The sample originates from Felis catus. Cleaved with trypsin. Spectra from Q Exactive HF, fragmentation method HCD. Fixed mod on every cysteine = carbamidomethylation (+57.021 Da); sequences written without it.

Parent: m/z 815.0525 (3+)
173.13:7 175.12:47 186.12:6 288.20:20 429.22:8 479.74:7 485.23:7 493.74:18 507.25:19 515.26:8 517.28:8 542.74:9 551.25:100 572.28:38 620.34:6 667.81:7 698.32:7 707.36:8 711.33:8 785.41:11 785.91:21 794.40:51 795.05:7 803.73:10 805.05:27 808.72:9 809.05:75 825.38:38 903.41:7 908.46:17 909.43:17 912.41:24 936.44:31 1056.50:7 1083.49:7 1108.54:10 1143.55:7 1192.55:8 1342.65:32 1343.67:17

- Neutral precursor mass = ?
  The neutral mass is 2442.136 Da, from (m/z − 1.00728) × 3.

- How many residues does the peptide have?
  Its length is 23 residues.

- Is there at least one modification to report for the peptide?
  Yes, list deamidation on N15.

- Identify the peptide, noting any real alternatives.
  RGVSGDREENSFSLN(deam)SSISSSAR, probability 85%; alternatively RGVSGDREEN(deam)SFSLNSSISSSAR, probability 15%

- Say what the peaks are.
  175.12 is y_1, 429.22 is b_8^2, 485.23 is b_9-17^2, 493.74 is b_9^2, 507.25 is y_5, 572.28 is b_6, 620.34 is y_6, 667.81 is b_12^2, 707.36 is y_7, 711.33 is b_13^2, 794.40 is y_8, 809.05 is prec-18^3, 825.38 is b_15^2, 903.41 is b_17-18^2, 909.43 is y_9, 912.41 is b_17^2, 936.44 is y_17^2, 1083.49 is b_10-17

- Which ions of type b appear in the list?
  b6, b8, b9, b12, b13, b15 and b17.

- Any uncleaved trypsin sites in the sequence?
  The peptide has 2, after R1 and R7.

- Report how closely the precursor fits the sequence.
  Using the theoretical m/z of 815.0530, one obtains an error of -0.6 ppm.